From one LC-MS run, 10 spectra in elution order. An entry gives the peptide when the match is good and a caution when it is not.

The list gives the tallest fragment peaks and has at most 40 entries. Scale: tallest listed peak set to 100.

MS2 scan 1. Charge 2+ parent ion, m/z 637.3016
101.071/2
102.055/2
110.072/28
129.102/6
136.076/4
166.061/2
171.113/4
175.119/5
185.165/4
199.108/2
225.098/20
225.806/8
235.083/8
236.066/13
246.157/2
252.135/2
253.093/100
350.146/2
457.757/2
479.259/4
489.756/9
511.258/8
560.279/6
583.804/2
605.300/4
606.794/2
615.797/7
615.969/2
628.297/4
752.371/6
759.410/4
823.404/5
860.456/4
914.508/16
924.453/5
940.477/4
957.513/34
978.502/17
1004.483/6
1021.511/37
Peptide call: DHPTAATK[Carbamyl]M[Oxidation]SR
Reliability: strong
Mods: carbamylation on K8 and oxidation on M9
Stretches of unproven order: D1-H2, A6-S10
Matched peaks:
| m/z | ion |
|---|---|
| 110.072 | immonium H |
| 171.113 | int(PT-CO) |
| 175.119 | y1 |
| 199.108 | int(PT) |
| 225.098 | a2 |
| 235.083 | b2-H2O |
| 253.093 | b2 |
| 350.146 | b3 |
| 479.259 | y9-CH4SO²⁺ |
| 511.258 | y9²⁺ |
| 605.300 | prec-CH4SO²⁺ |
| 628.297 | prec-H2O²⁺ |
| 752.371 | y6 |
| 759.410 | y7-CH4SO |
| 823.404 | y7 |
| 860.456 | y8-CH4SO |
| 924.453 | y8 |
| 957.513 | y9-CH4SO |
| 1004.483 | y9-NH3 |
| 1021.511 | y9 |

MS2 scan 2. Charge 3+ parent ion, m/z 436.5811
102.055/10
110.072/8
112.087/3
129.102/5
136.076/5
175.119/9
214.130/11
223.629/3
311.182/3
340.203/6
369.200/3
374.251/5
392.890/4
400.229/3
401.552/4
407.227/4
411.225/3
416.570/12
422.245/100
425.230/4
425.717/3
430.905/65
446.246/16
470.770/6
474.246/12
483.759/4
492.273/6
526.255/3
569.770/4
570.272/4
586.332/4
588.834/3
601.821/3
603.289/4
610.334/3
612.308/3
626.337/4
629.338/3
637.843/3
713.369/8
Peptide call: APRPTRPDK[Carbamyl]AR
Reliability: strong
Mods: carbamylation on K9
Stretches of unproven order: A1-R3, P4-R6, P7-D8, K9-A10
Matched peaks:
| m/z | ion |
|---|---|
| 112.087 | immonium R-NH3 |
| 175.119 | y1 |
| 340.203 | b6²⁺ |
| 400.229 | y3-NH3 |
| 430.905 | prec-NH3³⁺ |
| 446.246 | b8²⁺ |
| 483.759 | y8-NH3²⁺ |
| 492.273 | y8²⁺ |
| 610.334 | y10-NH3²⁺ |
| 612.308 | y5-NH3 |
| 629.338 | y5 |

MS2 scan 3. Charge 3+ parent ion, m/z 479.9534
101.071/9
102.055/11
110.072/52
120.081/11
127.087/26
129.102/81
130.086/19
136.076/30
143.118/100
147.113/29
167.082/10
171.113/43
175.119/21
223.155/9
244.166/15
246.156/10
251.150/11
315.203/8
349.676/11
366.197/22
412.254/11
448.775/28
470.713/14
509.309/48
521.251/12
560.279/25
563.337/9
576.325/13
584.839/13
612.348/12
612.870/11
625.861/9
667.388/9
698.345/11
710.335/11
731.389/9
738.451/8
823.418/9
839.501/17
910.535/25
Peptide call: AVVSK[Carbamyl]ATTKPPPAK
Reliability: strong
Mods: carbamylation on K5
Stretches of unproven order: A1-V2, S4-K5, T8-K9, P12-A13
Matched peaks:
| m/z | ion |
|---|---|
| 129.102 | y1-H2O |
| 130.086 | y1-NH3 |
| 143.118 | a2 |
| 147.113 | y1 |
| 171.113 | b2 |
| 315.203 | y3 |
| 412.254 | y4 |
| 509.309 | y5 |
| 576.325 | y11-NH3²⁺ |
| 584.839 | y11²⁺ |
| 625.861 | y12-NH3²⁺ |
| 738.451 | y7 |
| 839.501 | y8 |
| 910.535 | y9 |

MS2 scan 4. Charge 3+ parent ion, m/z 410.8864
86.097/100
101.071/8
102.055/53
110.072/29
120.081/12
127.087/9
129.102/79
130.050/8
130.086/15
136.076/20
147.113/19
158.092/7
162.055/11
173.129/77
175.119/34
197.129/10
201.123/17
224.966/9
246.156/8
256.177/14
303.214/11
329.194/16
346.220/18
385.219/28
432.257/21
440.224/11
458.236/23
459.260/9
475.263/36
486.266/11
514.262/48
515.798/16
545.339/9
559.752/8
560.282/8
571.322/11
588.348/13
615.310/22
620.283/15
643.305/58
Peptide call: RVEEELEK[Carbamyl]R
Reliability: strong
Mods: carbamylation on K8
Stretches of unproven order: R1-V2
Matched peaks:
| m/z | ion |
|---|---|
| 86.097 | immonium L/I |
| 102.055 | immonium E |
| 158.092 | y1-NH3 |
| 175.119 | y1 |
| 256.177 | b2 |
| 329.194 | y2-NH3 |
| 346.220 | y2 |
| 385.219 | b3 |
| 458.236 | y3-NH3 |
| 475.263 | y3 |
| 486.266 | a4 |
| 514.262 | b4 |
| 571.322 | y4-NH3 |
| 588.348 | y4 |
| 615.310 | a5 |
| 643.305 | b5 |

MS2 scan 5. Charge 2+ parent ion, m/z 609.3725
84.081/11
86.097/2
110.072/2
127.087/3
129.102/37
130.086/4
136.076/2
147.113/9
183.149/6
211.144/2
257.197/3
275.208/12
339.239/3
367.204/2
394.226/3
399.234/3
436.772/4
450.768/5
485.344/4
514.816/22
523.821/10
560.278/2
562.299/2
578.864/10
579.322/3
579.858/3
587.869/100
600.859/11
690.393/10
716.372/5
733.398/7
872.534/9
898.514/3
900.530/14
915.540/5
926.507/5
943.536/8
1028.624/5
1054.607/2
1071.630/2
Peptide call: RLEYK[Carbamyl]PIKK
Reliability: strong
Mods: carbamylation on K5
Stretches of unproven order: R1-E3, P6-I7
Matched peaks:
| m/z | ion |
|---|---|
| 84.081 | immonium K-NH3 |
| 86.097 | immonium L/I |
| 129.102 | y1-H2O |
| 130.086 | y1-NH3 |
| 136.076 | immonium Y |
| 147.113 | y1 |
| 257.197 | y2-H2O |
| 275.208 | y2 |
| 339.239 | int(PIK) |
| 367.204 | b5²⁺ |
| 399.234 | b3 |
| 485.344 | y4 |
| 562.299 | b4 |
| 600.859 | prec-NH3²⁺ |
| 716.372 | b5-NH3 |
| 733.398 | b5 |
| 915.540 | a7 |
| 926.507 | b7-NH3 |
| 943.536 | b7 |
| 1054.607 | b8-NH3 |
| 1071.630 | b8 |

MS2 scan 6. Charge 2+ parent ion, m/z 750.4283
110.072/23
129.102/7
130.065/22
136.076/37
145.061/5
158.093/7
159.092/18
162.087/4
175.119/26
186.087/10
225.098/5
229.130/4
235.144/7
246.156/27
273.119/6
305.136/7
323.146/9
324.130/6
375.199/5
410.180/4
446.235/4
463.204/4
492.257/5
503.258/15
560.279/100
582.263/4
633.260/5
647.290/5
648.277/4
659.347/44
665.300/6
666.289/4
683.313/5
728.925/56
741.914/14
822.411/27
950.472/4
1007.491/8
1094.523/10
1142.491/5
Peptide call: K[Carbamyl]VMVANRGEIAIR
Reliability: very weak
Matched peaks:
| m/z | ion |
|---|---|
| 158.093 | y1-NH3 |
| 175.119 | y1 |
| 741.914 | prec-NH3²⁺ |

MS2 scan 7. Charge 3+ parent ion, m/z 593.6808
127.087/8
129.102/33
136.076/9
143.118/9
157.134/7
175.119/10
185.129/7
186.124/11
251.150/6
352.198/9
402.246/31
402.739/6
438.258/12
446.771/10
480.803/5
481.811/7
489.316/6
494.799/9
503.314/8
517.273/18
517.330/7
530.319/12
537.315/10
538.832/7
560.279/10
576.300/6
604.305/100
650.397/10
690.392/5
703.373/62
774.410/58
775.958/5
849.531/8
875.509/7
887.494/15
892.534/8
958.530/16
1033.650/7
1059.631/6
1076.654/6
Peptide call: GKTLHIK[Carbamyl]ALAVSDLNR
Reliability: strong
Mods: carbamylation on K7
Stretches of unproven order: G1-K2, T3-L4, L14-N15
Matched peaks:
| m/z | ion |
|---|---|
| 157.134 | int(AL-CO) |
| 175.119 | y1 |
| 185.129 | int(AL) |
| 186.124 | b2 |
| 251.150 | int(LH) |
| 352.198 | int(TLH) |
| 402.246 | y3 |
| 402.739 | b7-NH3²⁺ |
| 438.258 | b8-NH3²⁺ |
| 446.771 | b8²⁺ |
| 494.799 | b9-NH3²⁺ |
| 503.314 | b9²⁺ |
| 517.273 | y4 |
| 530.319 | b10-NH3²⁺ |
| 537.315 | b5 |
| 538.832 | b10²⁺ |
| 604.305 | y5 |
| 650.397 | b6 |
| 690.392 | y12²⁺ |
| 703.373 | y6 |
| 774.410 | y7 |
| 875.509 | b8-NH3 |
| 887.494 | y8 |
| 892.534 | b8 |
| 958.530 | y9 |
| 1059.631 | b10-NH3 |
| 1076.654 | b10 |

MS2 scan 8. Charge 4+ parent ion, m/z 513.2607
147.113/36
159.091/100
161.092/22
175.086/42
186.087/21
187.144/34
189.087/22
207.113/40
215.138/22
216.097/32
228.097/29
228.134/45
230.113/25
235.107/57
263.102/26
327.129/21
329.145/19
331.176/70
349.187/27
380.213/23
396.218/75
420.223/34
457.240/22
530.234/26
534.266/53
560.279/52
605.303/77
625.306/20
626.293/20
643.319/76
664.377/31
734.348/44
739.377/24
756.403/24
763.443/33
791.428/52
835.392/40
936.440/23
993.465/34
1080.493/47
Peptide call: INTQWLLTSGTTEANAW[Oxidation]K
Reliability: strong
Mods: oxidation on W17
Stretches of unproven order: I1-N2, T3-Q4, L7-T8
Matched peaks:
| m/z | ion |
|---|---|
| 147.113 | y1 |
| 159.091 | immonium W |
| 161.092 | int(TS-CO) |
| 186.087 | int(AN) |
| 187.144 | int(LT-CO) |
| 189.087 | int(TS) |
| 215.138 | int(LT) |
| 216.097 | int(NT) |
| 228.134 | b2 |
| 230.113 | int(TQ) |
| 331.176 | y2-H2O |
| 349.187 | y2 |
| 420.223 | y3 |
| 457.240 | b4 |
| 530.234 | int(NTQW) |
| 534.266 | y4 |
| 605.303 | y5 |
| 625.306 | b5-H2O |
| 626.293 | b5-NH3 |
| 643.319 | b5 |
| 734.348 | y6 |
| 739.377 | b6-NH3 |
| 756.403 | b6 |
| 835.392 | y7 |
| 936.440 | y8 |
| 993.465 | y9 |
| 1080.493 | y10 |

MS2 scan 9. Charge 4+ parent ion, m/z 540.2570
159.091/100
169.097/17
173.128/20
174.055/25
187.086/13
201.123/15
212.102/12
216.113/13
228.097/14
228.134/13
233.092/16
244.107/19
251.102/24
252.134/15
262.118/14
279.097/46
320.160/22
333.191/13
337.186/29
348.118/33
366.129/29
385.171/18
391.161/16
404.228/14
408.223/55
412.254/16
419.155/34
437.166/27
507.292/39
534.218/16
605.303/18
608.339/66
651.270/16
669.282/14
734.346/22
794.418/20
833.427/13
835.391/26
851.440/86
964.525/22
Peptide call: YDSAPATDGSGTALGWTVAW[Trp->Kynurenin]K
Reliability: strong
Mods: oxidation to kynurenine on W20
Stretches of unproven order: Y1-D2, A6-A13, W20-K21
Matched peaks:
| m/z | ion |
|---|---|
| 159.091 | immonium W |
| 169.097 | y2²⁺ |
| 173.128 | int(TV-CO) |
| 201.123 | int(TV) |
| 216.113 | int(GW-CO) |
| 244.107 | int(GW) |
| 251.102 | a2 |
| 262.118 | int(AW[Trp->Kynurenin]) |
| 279.097 | b2 |
| 320.160 | y2-NH3 |
| 337.186 | y2 |
| 348.118 | b3-H2O |
| 366.129 | b3 |
| 385.171 | int(PATD) |
| 408.223 | y3 |
| 419.155 | b4-H2O |
| 437.166 | b4 |
| 507.292 | y4 |
| 534.218 | b5 |
| 608.339 | y5 |
| 794.418 | y6 |
| 833.427 | y7-H2O |
| 851.440 | y7 |
| 964.525 | y8 |

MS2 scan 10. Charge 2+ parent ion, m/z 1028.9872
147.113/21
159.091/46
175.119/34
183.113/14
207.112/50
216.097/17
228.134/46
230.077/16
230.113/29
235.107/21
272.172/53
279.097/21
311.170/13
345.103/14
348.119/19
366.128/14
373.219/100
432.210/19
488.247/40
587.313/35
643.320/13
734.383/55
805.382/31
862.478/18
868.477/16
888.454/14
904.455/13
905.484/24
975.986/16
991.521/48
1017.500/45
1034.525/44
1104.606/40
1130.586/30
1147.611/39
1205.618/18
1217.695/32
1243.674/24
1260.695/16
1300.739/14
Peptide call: SFNDDAM[Oxidation]LIEK[Carbamyl]FVDTPR
Reliability: strong
Mods: oxidation on M7 and carbamylation on K11
Stretches of unproven order: S1-F2, N3-M7
Matched peaks:
| m/z | ion |
|---|---|
| 175.119 | y1 |
| 207.112 | a2 |
| 230.077 | int(ND) |
| 235.107 | b2 |
| 272.172 | y2 |
| 345.103 | int(NDD) |
| 373.219 | y3 |
| 488.247 | y4 |
| 587.313 | y5 |
| 734.383 | y6 |
| 888.454 | y7-NH3 |
| 905.484 | y7 |
| 1017.500 | y8-NH3 |
| 1034.525 | y8 |
| 1130.586 | y9-NH3 |
| 1147.611 | y9 |
| 1243.674 | y10-NH3 |
| 1260.695 | y10 |

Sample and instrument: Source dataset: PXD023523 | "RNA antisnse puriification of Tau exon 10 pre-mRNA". organism=Homo sapiens. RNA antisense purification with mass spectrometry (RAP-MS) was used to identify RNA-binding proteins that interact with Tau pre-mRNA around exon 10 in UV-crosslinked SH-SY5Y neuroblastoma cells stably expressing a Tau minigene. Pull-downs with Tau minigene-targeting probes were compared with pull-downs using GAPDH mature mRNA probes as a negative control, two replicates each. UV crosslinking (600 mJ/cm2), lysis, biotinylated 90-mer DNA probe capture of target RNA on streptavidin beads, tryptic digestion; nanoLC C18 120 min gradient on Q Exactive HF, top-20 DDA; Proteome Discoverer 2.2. Digestion protease: trypsin. Precursors were fragmented using HCD; instrument: Q Exactive HF.